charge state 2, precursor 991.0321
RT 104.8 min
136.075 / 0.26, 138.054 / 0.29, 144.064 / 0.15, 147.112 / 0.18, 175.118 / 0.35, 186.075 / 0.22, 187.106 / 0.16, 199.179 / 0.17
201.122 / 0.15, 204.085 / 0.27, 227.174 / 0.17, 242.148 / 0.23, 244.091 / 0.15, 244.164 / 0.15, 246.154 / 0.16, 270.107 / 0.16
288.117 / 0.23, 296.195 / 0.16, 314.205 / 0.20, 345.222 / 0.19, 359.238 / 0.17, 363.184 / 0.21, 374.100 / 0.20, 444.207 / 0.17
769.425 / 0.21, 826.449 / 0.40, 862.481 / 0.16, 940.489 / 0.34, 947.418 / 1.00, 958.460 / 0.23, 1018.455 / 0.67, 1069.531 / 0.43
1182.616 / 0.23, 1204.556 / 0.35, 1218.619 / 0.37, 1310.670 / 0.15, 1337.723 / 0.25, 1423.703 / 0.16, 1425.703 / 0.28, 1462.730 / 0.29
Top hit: ILSLQDQLENGPNAQLAR picked at isotope +1
Posterior probability: 90%
Also possible: none in contention
Calculated mass: 1979.0436 Da; Share of listed intensity explained: 35%; Bonds covered: 12 of 17
Interpreted peaks:
175.118,y1
199.179,a2
227.174,b2
246.154,y2
296.195,b3-H2O
314.205,b3
359.238,y3
444.207,internal SLQD
769.425,y7
826.449,y8
940.489,y9
1069.531,y10
1182.616,y11
1310.670,y12
1425.703,y13

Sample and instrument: Derived from Sparus aurata. Digestion of the proteins employed trypsin. Acquired on Q Exactive.